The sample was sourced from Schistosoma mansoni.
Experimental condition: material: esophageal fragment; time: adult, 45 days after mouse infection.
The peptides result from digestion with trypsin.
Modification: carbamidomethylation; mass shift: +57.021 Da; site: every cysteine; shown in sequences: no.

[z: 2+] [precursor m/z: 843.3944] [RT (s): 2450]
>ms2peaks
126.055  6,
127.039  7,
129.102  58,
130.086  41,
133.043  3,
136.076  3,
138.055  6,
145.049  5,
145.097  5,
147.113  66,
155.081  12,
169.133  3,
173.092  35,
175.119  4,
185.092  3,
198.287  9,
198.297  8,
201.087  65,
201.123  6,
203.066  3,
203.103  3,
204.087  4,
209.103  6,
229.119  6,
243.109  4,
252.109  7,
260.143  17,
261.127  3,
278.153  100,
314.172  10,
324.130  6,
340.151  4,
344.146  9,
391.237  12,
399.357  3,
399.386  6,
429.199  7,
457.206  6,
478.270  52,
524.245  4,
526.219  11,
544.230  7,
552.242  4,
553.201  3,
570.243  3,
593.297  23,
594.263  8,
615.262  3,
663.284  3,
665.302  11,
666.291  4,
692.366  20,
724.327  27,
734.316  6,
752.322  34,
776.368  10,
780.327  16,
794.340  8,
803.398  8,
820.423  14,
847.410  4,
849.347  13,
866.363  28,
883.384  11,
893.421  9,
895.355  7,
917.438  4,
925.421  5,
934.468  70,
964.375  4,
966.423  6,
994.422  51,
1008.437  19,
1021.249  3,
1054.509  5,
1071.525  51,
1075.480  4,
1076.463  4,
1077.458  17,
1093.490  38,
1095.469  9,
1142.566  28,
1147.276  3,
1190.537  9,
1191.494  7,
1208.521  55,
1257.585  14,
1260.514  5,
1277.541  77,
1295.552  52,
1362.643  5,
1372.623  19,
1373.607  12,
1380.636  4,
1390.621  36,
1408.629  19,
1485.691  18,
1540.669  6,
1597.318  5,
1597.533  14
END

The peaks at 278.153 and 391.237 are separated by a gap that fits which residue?
The residue mass of leucine or isoleucine (L/I) is 113.084, which matches the gap of 113.084.

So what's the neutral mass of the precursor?
The neutral mass is 1684.774 Da, from (m/z − 1.00728) × 2.

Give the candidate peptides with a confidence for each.
AELDDAHNQVDSIMK 0.99

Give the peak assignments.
{"y1-H2O": 129.10, "y1-NH3": 130.09, "y1": 147.11, "a2": 173.09, "b2": 201.09, "internal SI": 201.12, "internal DS": 203.07, "internal AH": 209.10, "internal LD": 229.12, "internal NQ": 243.11, "internal HN": 252.11, "y2-H2O": 260.14, "y2-NH3": 261.13, "y2": 278.15, "b3": 314.17, "internal DAH": 324.13, "internal LDD": 344.15, "y3": 391.24, "b4": 429.20, "internal NQVD": 457.21, "y4": 478.27, "b5-H2O": 526.22, "b5": 544.23, "y5": 593.30, "b6": 615.26, "y6": 692.37, "a7": 724.33, "b7-H2O": 734.32, "b7": 752.32, "y7-NH3": 803.40, "y7": 820.42, "b8": 866.36, "y8-NH3": 917.44, "y8": 934.47, "a9": 966.42, "b9": 994.42, "y9-NH3": 1054.51, "y9": 1071.53, "b10-H2O": 1075.48, "b10-NH3": 1076.46, "b10": 1093.49, "y10": 1142.57, "b11-NH3": 1191.49, "b11": 1208.52, "y11": 1257.59, "b12-H2O": 1277.54, "b12": 1295.55, "y12": 1372.62, "a13": 1380.64, "b13-H2O": 1390.62, "b13": 1408.63, "y13": 1485.69}

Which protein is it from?
Paramyosin (A0A3Q0KIP4), residues 1212 to 1226 (not unique: other genes encoding it, 3).

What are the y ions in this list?
y1, y2, y3, y4, y5, y6, y7, y8, y9, y10, y11, y12 and y13.

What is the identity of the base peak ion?
The signal at m/z 278.153 is annotated y2: the last 2 residues (MK), charge 1+.

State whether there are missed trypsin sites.
The peptide contains none.